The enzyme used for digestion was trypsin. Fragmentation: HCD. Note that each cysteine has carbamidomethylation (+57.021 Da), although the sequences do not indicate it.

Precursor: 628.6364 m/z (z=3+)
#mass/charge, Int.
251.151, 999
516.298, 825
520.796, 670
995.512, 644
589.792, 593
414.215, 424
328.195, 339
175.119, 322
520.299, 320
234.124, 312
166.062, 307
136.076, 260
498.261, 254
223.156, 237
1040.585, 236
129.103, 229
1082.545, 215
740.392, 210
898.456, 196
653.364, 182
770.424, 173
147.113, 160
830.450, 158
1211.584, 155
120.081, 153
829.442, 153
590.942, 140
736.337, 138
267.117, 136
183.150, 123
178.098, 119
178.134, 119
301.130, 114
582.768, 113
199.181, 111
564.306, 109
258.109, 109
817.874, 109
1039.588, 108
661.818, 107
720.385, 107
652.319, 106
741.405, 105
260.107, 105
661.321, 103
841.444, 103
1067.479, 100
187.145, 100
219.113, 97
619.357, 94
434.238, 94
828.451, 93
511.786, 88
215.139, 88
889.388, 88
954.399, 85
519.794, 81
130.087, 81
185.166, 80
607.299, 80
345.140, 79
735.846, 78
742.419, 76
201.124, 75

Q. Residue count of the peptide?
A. The peptide is 16 residues long.

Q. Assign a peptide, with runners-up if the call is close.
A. LHYMQESPGTSHPMLR (0.99)

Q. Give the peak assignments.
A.
y1	175.119
y4	516.298
y5	653.364
y6	740.392
y7	841.444
y8	898.456
y9	995.512
y9 2+	498.261
y10	1082.545
y11	1211.584
y13 2+	735.846
y15 3+	590.942
b2	251.151
b3	414.215
b7	889.388
y12-H2O 2+	661.321
y12-NH3 2+	661.818
a2	223.156
internal-QE	258.109
internal-MQ	260.107
internal-HY	301.130
internal-QES	345.140
immonium Y	136.076